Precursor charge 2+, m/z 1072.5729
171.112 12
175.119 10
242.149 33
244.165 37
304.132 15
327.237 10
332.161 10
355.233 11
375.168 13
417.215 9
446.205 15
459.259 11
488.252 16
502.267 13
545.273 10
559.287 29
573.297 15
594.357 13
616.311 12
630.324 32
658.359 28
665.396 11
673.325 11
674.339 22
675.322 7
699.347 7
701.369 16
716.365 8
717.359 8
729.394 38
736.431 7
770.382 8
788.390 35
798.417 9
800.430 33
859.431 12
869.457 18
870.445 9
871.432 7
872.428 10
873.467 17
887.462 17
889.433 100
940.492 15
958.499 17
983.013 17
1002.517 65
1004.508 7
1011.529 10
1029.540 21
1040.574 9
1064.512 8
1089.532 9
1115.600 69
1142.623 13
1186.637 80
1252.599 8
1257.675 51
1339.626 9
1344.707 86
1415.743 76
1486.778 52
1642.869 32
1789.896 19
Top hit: AVAIM[+15.9949]K[+27.9949]AASAALITNTNSQPK
Posterior probability: 0.90
Mods: oxidation on M5 and formylation on K6
Chemical formula: C91H158N26O31S
Monoisotopic mass: 2143.1307 Da
Precursor error: +0.3 ppm
Bond coverage: 17 of 20
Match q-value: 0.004
Precursor neutral mass: 2143.131 Da
Peak labels: b2 171.112; b3 242.149; y2 244.165; internal M[+15.9949]K[+27.9949] 304.132; a4 327.237; internal AIM[+15.9949] 332.161; b4 355.233; internal M[+15.9949]K[+27.9949]A 375.168; internal IM[+15.9949]K[+27.9949] 417.215; internal M[+15.9949]K[+27.9949]AA 446.205; y4 459.259; internal AIM[+15.9949]K[+27.9949] 488.252; b5 502.267; y5 573.297; b6-CH4SO 594.357; b6 658.359; b7-CH4SO 665.396; y6 674.339; b7 729.394; b8-CH4SO 736.431; y7-H2O 770.382; y7 788.390; b8 800.430; b9-H2O 869.457; b9 887.462; y8 889.433; b10-H2O 940.492; b10 958.499; y9 1002.517; b11-H2O 1011.529; b11 1029.540; precursor-CH4SO++ 1040.574; y10 1115.600; b12 1142.623; y11 1186.637; y12 1257.675; y13 1344.707; y14 1415.743; y15 1486.778; y16 1642.869; y17 1789.896

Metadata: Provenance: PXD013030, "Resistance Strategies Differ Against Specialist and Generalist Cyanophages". Sample conditions: organism: Synechococcus; treatment: cyanophage infection. Protease used: trypsin. The peptide ions were fragmented by HCD; the mass spectrometer was Q Exactive.